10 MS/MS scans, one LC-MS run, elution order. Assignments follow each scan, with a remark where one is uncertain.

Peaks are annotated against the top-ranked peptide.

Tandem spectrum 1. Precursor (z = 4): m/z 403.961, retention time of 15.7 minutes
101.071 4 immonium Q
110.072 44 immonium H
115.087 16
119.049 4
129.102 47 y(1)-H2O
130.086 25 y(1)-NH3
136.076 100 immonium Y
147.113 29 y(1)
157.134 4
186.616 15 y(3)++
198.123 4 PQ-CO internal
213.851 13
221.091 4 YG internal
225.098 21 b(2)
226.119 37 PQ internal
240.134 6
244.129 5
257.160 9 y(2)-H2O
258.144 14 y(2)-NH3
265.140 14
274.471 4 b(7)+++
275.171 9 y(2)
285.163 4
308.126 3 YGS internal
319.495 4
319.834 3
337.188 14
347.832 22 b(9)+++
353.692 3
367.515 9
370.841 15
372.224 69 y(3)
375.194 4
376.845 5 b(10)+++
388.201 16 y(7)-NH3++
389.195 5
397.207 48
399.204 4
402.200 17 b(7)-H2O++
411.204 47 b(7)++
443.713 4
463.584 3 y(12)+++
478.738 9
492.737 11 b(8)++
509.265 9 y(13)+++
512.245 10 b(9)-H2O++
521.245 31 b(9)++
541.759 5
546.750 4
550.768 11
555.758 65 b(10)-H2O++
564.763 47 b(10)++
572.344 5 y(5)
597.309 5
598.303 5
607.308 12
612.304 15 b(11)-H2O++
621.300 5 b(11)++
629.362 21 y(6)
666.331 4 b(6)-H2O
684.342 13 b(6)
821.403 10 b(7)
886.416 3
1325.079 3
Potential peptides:
* SHTRTTHYGSLPQK: almost certain
Modified residues: none | Chemical formula: C69H109N23O22 | Intensity explained: 77% | Bonds covered: 10 of 13 | Organism: Mus musculus | Order taken from the database: T3-T6

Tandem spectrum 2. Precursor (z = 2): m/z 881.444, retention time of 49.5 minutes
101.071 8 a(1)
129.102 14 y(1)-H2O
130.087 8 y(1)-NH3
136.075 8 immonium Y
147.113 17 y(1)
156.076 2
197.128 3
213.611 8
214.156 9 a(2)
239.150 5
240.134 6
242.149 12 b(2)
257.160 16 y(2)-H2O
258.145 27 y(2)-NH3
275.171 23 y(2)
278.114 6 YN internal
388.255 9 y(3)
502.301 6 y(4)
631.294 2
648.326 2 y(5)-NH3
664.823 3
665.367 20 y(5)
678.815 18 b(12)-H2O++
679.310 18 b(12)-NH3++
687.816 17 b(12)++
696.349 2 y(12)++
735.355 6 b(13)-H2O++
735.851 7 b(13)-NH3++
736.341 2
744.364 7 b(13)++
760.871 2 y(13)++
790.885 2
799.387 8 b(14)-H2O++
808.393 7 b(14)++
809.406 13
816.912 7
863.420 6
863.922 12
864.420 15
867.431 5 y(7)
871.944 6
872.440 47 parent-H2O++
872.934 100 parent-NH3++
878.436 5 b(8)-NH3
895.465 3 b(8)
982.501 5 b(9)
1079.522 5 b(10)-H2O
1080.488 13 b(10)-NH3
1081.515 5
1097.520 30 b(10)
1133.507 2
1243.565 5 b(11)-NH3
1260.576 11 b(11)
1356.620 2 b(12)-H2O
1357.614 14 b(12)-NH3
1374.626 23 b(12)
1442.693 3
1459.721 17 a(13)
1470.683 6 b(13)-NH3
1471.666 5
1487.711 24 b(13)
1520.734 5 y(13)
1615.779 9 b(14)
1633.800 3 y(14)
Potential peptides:
* QLED[Dehydrated]GRTLSDYNIQK: about even
* QLEDGRT[Dehydrated]LSDYNIQK: less likely
Same sequence; the site is what is uncertain.

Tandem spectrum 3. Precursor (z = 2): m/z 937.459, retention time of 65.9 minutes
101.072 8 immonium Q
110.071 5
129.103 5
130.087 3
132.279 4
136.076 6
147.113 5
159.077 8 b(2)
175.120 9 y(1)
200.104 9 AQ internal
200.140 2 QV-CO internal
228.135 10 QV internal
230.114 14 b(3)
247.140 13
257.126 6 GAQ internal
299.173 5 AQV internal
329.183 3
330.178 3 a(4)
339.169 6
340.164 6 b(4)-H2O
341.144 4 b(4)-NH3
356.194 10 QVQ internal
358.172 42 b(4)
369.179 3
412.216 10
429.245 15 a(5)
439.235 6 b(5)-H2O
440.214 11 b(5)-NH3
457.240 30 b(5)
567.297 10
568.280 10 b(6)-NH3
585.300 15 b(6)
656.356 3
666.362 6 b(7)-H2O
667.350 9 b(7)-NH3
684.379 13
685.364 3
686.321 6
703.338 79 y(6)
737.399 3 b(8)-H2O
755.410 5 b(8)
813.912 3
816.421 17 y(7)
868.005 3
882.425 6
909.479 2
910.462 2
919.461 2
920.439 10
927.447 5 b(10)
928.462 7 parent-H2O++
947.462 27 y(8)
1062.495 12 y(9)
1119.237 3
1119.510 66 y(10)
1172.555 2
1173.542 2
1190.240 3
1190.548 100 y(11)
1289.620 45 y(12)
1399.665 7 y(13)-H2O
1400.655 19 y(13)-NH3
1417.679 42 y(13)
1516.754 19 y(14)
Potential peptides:
* TGAQVQVAGDMLPNSTER: almost certain
Modified residues: none | Chemical formula: C76H128N24O29S | Intensity explained: 83% | Bonds covered: 12 of 17 | Order taken from the database: T1-G2, P13-E17

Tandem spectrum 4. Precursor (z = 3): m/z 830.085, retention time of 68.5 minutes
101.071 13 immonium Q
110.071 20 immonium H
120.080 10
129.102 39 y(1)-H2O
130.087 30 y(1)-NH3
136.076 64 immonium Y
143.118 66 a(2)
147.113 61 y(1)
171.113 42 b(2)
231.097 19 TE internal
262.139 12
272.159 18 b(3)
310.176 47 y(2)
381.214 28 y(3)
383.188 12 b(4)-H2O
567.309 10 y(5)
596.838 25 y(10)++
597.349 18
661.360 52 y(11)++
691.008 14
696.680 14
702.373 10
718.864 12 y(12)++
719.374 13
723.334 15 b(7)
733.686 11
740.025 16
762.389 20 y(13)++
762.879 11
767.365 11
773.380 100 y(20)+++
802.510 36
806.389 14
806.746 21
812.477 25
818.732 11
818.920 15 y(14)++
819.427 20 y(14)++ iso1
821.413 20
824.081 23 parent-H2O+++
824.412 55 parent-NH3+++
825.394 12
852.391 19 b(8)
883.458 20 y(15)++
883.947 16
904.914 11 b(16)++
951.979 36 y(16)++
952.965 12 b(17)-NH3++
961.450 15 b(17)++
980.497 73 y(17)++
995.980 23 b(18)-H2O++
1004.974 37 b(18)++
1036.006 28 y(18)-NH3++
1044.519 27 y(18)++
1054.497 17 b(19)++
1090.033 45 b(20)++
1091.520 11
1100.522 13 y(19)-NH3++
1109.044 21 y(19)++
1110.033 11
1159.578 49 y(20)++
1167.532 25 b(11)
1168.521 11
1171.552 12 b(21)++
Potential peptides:
* AVTEQGHELSN[Deamidated]EERNLLSVAYK: almost certain
Modified residues: deamidation on N11 | Chemical formula: C106H170N30O39 | Intensity explained: 80% | Bonds covered: 17 of 21 | Organism: Mus musculus | Order taken from the database: A1-V2, E13-L16

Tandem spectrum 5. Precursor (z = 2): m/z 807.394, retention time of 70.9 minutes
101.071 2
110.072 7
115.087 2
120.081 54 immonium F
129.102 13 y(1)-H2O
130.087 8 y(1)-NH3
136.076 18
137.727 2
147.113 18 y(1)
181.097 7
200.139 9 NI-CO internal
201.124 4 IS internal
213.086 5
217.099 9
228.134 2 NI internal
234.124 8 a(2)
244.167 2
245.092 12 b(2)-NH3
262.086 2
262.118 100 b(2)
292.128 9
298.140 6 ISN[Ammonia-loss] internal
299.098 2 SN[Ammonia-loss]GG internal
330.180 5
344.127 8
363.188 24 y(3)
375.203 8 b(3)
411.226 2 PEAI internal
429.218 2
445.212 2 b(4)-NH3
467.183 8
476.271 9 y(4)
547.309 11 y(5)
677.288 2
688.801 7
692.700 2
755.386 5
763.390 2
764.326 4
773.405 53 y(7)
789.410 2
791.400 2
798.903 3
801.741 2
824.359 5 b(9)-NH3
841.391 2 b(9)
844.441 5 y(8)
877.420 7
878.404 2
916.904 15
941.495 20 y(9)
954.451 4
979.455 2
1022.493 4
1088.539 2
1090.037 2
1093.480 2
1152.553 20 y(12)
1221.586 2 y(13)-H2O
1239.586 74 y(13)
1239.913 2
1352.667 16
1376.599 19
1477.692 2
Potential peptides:
* FNISN[Ammonia-loss]GGPAPEAITDK: more likely than not

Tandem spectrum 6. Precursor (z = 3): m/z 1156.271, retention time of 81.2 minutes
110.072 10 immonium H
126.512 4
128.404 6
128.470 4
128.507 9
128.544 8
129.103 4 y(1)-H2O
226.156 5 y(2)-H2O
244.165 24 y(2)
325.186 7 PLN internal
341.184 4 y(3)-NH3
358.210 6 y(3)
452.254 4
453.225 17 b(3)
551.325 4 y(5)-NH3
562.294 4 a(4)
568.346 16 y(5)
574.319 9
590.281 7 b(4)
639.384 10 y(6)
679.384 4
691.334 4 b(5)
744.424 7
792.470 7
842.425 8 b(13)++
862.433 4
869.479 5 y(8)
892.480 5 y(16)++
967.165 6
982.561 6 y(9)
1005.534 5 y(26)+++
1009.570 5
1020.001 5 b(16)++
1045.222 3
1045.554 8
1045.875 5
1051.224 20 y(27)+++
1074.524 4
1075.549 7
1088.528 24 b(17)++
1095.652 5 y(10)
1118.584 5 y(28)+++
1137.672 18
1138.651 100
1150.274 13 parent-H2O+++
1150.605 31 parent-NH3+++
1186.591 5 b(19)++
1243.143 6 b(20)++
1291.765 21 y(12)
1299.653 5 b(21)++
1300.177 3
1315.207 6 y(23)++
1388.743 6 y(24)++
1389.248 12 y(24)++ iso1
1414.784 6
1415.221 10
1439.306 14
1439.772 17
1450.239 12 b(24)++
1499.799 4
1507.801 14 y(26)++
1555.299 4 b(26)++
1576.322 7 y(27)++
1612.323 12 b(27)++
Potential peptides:
* IW[Oxidation]HHTFYNELRVAPEEHPVLLTEAPLNPK: about even
* IWH[Oxidation]HTFYNELRVAPEEHPVLLTEAPLNPK: less likely
Same sequence; the site is what is uncertain.

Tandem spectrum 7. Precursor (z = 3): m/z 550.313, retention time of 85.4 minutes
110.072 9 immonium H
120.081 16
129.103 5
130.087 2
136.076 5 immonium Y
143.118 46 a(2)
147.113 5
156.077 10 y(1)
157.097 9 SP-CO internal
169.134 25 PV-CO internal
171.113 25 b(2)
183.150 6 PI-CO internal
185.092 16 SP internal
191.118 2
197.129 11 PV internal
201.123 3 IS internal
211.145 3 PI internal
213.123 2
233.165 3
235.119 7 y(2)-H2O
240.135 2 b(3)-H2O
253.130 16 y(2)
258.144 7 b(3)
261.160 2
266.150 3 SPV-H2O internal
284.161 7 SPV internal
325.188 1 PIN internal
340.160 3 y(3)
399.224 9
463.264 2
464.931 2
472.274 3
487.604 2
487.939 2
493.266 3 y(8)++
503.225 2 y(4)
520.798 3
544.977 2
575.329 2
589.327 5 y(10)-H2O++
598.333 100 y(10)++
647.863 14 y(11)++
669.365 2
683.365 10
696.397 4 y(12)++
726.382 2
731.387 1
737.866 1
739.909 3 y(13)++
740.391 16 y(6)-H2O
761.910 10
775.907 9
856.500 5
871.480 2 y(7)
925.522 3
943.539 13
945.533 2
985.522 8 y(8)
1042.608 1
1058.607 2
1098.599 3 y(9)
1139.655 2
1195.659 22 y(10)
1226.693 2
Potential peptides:
* GISPVPINLRVYSPH: almost certain
Modified residues: none | Chemical formula: C76H121N21O20 | Intensity explained: 76% | Bonds covered: 11 of 14 | Order taken from the database: G1-I2, L9-V11

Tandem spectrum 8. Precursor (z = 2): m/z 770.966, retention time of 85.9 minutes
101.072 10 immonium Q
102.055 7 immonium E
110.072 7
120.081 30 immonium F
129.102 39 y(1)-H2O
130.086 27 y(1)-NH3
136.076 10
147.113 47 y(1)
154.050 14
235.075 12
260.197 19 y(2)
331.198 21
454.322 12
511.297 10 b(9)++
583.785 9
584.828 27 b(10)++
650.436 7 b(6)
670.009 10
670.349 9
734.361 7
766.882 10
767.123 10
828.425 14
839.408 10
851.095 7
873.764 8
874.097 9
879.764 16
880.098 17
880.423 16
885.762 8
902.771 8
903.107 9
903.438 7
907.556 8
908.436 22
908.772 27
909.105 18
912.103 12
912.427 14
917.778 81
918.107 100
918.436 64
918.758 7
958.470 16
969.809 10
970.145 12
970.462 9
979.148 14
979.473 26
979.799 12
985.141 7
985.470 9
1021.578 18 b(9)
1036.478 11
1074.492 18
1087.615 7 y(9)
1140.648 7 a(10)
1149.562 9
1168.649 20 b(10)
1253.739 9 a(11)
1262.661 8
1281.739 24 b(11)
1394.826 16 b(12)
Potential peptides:
* ARLLPVQENFLLK: almost certain
Modified residues: none | Chemical formula: C72H121N19O18 | Intensity explained: 29% | Bonds covered: 6 of 12 | Organism: Mus musculus | Order taken from the database: A1-L4, P5-V6, Q7-N9

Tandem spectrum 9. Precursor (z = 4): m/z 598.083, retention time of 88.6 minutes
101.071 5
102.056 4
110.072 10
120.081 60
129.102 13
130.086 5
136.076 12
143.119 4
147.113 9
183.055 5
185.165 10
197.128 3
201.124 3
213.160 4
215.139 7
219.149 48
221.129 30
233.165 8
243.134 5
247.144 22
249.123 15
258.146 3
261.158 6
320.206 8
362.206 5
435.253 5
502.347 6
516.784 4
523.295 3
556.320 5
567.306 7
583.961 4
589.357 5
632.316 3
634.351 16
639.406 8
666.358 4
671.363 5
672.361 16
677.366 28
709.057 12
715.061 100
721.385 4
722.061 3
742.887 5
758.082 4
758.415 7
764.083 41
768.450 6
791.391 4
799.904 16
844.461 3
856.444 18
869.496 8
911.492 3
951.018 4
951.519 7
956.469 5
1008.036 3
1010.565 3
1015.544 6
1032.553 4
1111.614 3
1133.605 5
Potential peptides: no confident match

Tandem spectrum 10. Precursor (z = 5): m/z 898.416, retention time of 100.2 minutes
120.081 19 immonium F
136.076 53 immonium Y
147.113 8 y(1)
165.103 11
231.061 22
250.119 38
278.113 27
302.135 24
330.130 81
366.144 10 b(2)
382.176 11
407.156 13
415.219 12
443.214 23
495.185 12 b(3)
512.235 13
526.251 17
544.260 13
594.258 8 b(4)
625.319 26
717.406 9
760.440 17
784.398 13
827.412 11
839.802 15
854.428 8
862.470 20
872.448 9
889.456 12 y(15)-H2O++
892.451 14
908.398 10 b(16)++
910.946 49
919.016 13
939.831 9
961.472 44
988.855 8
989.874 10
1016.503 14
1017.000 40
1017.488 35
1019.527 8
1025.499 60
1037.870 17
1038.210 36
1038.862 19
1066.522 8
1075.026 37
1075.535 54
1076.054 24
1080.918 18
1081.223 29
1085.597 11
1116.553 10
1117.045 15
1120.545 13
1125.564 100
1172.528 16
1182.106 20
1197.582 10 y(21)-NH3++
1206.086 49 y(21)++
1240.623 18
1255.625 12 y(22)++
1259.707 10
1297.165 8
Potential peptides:
* FW[Dioxidation]EVISDEHGIDPSGNYVGDSDLQLERISVYYNEASSHK: about even

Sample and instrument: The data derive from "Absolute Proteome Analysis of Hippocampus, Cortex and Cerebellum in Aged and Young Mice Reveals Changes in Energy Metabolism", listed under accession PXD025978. Taxon: Mus musculus. Label-free total protein approach proteomics comparing young (1 month) and aged (22 month) mouse brains. Hippocampus, frontal cortex and cerebellum from five animals per age group were analysed to assess age-related changes in energy metabolism and neurotransmission proteins. Protein cleavage by trypsin. The peptide ions were fragmented by HCD; the mass spectrometer was Q Exactive HF.